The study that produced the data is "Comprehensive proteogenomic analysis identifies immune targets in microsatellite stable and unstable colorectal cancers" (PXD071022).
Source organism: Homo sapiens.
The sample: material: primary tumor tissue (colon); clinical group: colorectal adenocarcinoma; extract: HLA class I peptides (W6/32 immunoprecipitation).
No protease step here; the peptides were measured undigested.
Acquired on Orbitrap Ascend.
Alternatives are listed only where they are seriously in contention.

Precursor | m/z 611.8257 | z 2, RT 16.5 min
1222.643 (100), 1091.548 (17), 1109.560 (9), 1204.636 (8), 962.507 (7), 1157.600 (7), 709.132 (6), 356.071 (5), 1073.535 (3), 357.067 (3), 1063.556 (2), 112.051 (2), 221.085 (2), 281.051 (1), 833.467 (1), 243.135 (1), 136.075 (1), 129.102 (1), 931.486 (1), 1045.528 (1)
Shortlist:
1. YKRKQEEEL 0.99
Modifications: none; Share of listed intensity explained: 75%; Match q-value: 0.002; Species: Homo sapiens; Stretches of unproven order: Y1-K2, R3-E6
Fragment ions:
imm Y: 136.075
y2-H2O: 243.135
b6: 833.467
y7: 931.486
b7: 962.507
a8: 1063.556
b8-H2O: 1073.535
b8: 1091.548
parent: 1222.643